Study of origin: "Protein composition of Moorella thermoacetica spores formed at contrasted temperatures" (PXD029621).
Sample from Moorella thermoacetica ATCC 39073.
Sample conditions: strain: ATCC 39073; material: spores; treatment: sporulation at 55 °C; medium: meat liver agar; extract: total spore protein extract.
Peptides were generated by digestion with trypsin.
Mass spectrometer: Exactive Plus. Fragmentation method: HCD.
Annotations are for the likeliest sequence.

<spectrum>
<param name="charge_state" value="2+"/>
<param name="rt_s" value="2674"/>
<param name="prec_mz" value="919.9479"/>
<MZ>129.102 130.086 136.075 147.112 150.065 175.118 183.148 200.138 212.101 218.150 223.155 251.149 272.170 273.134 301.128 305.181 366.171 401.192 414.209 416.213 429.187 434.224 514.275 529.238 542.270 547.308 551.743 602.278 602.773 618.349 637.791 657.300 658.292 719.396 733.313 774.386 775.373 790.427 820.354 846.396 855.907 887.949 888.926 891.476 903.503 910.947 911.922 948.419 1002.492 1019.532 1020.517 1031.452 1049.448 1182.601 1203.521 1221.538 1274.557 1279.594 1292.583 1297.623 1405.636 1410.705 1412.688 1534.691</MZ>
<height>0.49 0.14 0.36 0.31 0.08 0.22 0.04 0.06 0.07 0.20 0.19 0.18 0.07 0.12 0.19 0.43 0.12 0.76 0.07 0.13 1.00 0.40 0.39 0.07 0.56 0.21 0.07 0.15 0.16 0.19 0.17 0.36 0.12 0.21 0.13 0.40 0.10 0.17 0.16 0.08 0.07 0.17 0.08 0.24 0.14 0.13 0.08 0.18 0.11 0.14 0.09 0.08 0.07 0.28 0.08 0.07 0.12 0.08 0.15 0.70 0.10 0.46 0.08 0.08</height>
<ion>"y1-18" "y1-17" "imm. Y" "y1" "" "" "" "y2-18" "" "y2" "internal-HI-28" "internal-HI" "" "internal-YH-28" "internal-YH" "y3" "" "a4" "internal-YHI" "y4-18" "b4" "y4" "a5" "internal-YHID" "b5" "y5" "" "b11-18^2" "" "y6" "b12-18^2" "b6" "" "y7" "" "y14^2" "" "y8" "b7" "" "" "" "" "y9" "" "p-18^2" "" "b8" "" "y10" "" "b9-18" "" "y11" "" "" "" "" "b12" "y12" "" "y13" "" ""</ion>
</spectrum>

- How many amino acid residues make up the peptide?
  Number of residues: 17.

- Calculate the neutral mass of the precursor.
  The expression (m/z − 1.00728) × 2 evaluates to 1837.881 Da.

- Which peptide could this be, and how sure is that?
    GAYHIDYQTATAIESAK: 99%

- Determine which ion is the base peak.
  m/z 429.187 = b4; the first 4 residues (GAYH), charge 1+.

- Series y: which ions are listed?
  y1, y2, y3, y4, y5, y6, y7, y8, y9, y10, y11, y12, y13 and y14.

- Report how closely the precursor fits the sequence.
  Calculated m/z: 919.9496; error: -1.8 ppm.

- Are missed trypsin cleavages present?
  No missed sites.